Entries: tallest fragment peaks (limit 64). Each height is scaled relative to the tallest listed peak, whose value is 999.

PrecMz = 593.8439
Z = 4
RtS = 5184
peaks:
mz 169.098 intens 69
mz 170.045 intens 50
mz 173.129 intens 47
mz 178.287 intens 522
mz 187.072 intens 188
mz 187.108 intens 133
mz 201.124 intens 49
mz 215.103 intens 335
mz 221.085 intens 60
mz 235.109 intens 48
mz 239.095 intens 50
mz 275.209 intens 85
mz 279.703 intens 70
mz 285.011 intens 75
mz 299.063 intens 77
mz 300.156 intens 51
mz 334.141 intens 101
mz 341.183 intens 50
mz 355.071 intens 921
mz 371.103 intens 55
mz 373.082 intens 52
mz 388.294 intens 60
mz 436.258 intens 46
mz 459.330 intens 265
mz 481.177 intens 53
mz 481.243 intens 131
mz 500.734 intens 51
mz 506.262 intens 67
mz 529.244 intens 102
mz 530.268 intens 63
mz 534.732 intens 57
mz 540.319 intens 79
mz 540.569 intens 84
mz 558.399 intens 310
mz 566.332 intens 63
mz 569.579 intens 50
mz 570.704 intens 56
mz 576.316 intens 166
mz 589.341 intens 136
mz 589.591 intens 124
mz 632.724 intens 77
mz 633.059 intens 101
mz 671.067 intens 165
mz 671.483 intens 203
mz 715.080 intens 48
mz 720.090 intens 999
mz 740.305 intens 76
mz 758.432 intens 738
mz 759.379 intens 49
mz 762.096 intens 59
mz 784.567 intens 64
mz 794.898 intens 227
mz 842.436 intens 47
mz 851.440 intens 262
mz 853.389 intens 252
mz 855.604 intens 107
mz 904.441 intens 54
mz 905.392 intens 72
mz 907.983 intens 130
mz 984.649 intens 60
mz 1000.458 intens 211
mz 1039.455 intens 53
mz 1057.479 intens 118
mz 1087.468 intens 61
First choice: not identified
Precursor neutral mass: 2371.346 Da

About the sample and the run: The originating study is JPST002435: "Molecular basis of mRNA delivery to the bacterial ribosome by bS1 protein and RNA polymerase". Sample from Escherichia coli. Sample details: fraction: peptide SEC fraction 7. Digested with trypsin. Mass spectrometer Orbitrap Fusion Lumos, fragmentation HCD.